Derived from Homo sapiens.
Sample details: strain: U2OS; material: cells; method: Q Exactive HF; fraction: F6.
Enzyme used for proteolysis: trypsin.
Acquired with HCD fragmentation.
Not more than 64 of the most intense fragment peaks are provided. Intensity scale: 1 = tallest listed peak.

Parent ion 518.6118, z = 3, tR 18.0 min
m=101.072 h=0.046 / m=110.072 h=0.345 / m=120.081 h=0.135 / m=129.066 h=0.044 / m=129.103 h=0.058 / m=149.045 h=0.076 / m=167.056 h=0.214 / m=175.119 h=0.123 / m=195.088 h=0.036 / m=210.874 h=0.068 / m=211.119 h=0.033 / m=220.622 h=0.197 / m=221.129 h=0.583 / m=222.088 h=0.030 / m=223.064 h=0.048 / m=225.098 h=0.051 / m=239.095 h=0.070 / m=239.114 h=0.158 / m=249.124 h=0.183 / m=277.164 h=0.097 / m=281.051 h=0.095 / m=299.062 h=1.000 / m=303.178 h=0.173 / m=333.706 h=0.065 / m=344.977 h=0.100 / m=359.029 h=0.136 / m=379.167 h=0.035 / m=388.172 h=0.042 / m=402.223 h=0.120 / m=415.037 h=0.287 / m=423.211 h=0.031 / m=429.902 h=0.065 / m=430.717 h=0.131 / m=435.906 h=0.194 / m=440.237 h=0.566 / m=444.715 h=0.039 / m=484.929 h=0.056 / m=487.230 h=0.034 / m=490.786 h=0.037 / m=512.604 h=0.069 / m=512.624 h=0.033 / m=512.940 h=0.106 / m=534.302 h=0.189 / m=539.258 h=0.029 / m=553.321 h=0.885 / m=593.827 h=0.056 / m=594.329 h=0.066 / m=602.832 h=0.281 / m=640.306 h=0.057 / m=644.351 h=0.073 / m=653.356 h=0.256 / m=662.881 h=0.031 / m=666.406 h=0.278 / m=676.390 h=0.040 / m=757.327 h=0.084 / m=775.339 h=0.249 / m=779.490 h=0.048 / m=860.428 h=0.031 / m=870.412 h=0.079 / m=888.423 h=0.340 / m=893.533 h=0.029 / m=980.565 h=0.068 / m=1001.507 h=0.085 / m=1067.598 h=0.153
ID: TFTHSSNLLLHQR [0.99]
Mods: none | Calculated mass: 1552.8110 Da | Mass error: +1.6 ppm | Share of listed intensity explained: 72% | Backbone bonds with an ion: 12 of 12 | Taxon: Homo sapiens
What each peak is: immonium Q (101.072), immonium H (110.072), immonium F (120.081), y1 (175.119), TH-CO internal (211.119), y3^2 (220.622), a2 (221.129), HS internal (225.098), TH internal (239.114), b2 (249.124), y4^2 (277.164), y2 (303.178), y5^2 (333.706), b7-H2O^2 (379.167), b7^2 (388.172), y10^3 (402.223), y3-NH3 (423.211), y11^3 (435.906), y3 (440.237), b8^2 (444.715), y12^3 (484.929), b4 (487.230), y8^2 (490.786), parent-H2O^3 (512.604), parent-NH3^3 (512.940), y9^2 (534.302), y4 (553.321), y10-H2O^2 (593.827), y10-H2O^2 iso1 (594.329), y10^2 (602.832), y11-H2O^2 (644.351), y11^2 (653.356), y5 (666.406), b7-H2O (757.327), b7 (775.339), y6 (779.490), a8 (860.428), b8-H2O (870.412), b8 (888.423), y7 (893.533), y8 (980.565), b9 (1001.507), y9 (1067.598)